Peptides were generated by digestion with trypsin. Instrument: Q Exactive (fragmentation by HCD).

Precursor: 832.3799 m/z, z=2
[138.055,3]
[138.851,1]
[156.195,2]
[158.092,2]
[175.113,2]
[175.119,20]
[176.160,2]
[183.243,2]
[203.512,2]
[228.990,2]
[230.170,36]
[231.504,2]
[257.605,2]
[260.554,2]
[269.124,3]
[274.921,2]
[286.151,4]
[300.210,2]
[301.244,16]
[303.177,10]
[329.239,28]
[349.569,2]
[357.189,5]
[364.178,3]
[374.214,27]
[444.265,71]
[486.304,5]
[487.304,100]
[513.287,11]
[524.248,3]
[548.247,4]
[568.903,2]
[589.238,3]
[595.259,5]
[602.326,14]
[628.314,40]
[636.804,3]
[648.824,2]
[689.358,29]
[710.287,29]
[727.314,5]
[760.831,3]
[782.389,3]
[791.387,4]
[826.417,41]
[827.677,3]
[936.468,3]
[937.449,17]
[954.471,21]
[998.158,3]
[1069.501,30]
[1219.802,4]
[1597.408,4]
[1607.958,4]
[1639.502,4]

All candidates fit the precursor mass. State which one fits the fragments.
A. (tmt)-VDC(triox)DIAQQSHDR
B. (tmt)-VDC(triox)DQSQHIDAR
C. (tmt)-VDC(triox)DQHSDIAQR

C. Matched b and y ions: 7 for A, 8 for B and 13 for C.

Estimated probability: 0.90
Fragment matches: 175.119 = y1+, 303.177 = y2+, 374.214 = y3+, 602.326 = y5+, 689.358 = y6+, 826.417 = y7+, 954.471 = y8+, 1069.501 = y9+, 329.239 = b1+, 444.265 = b2+, 595.259 = b3+, 710.287 = b4+, 589.238 = b8++, 158.092 = y1-NH3+, 286.151 = y2-NH3+, 357.189 = y3-NH3+, 936.468 = y8-H2O+, 937.449 = y8-NH3+, 301.244 = a1+, 230.170 = tag ion